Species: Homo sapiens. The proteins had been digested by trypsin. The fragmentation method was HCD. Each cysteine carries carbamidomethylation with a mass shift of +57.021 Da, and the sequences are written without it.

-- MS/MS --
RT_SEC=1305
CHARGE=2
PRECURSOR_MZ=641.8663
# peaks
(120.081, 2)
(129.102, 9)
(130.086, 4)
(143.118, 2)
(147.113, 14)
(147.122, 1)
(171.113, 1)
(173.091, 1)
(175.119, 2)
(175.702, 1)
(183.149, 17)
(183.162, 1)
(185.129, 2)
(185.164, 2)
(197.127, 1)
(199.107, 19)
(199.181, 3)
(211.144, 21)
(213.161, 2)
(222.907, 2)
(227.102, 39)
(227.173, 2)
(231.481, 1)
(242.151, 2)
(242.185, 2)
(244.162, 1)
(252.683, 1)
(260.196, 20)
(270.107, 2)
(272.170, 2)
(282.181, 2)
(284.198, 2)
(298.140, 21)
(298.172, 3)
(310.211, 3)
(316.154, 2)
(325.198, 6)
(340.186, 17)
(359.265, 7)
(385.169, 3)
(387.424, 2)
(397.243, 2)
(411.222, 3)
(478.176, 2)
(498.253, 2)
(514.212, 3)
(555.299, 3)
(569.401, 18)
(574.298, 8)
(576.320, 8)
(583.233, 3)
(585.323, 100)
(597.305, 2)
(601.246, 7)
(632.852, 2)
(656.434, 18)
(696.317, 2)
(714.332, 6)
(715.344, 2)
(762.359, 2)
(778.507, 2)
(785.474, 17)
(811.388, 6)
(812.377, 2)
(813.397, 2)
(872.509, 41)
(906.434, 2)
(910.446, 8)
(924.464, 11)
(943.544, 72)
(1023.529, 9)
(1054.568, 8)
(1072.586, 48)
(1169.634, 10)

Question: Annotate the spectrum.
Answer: y1-H2O at 129.102, y1-NH3 at 130.086, y1 at 147.113, a2 at 183.149, int(LV-CO) at 185.164, int(PE-CO) at 199.107, b2 at 211.144, int(LV) at 213.161, int(PE) at 227.102, y2-H2O at 242.185, y2 at 260.196, int(PEA) at 298.140, int(PLV) at 310.211, b3 at 340.186, y3 at 359.265, int(PEAS) at 385.169, int(SPLV) at 397.243, b4 at 411.222, b5 at 498.253, int(PEASQ[Deamidated]) at 514.212, y5 at 569.401, y11-H2O++ at 576.320, y11++ at 585.323, int(PEASQ[Deamidated]S) at 601.246, p-H2O++ at 632.852, y6 at 656.434, b7-H2O at 696.317, b7 at 714.332, y7 at 785.474, b8 at 811.388, y8 at 872.509, b9 at 924.464, y9 at 943.544, b10 at 1023.529, y10-H2O at 1054.568, y10 at 1072.586, y11 at 1169.634

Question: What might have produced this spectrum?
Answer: LPEASQ[Deamidated]SPLVLK
Probability correct: 0.99

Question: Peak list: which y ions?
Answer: y1, y2, y3, y5, y6, y7, y8, y9, y10 and y11.

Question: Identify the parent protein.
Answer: Metastasis-associated protein MTA1 (MTA1, Q13330), residues 516 to 527.

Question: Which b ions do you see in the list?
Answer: b2, b3, b4, b5, b7, b8, b9 and b10.